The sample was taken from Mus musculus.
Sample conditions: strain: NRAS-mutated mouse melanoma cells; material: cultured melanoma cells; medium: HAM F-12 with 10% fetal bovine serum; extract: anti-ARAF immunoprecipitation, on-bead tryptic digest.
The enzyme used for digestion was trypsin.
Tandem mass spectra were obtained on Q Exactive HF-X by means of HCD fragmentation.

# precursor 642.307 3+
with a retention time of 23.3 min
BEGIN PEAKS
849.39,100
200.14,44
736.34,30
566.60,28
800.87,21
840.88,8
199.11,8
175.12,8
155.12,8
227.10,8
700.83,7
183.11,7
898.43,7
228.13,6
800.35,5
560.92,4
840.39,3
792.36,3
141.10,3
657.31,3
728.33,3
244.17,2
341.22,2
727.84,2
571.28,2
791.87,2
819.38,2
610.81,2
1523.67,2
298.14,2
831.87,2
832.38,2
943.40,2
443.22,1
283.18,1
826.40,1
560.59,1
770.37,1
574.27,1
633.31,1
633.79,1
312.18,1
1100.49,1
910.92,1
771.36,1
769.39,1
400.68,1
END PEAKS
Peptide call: NIPEASGRSDQQAQMHR
Estimated confidence: high, 99%
Next best: none found
Chemical formula: C76H125N29O28S; Theoretical neutral mass: 1923.8970 Da; Bonds covered: 12 of 16; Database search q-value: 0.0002; Measured neutral mass: 1923.899 Da; Stretches of unproven order: N1-I2, G7-R8, S9-D10, Q12-A13
Peak annotations:
y1 175.12
y2 312.18
y3 443.22
y4 571.28
y6 770.37
y7 898.43
y9 1100.49
y11^2 657.31
y12^2 700.83
y13^2 736.34
y14^2 800.87
y15^2 849.39
y15^3 566.60
b2 228.13
y13-NH3^2 727.84
y14-H2O^2 791.87
y14-NH3^2 792.36
y15-H2O^2 840.39
y15-NH3^2 840.88
b12-NH3^2 633.79
a2 200.14
PE-CO internal 199.11
PE internal 227.10
PEA internal 298.14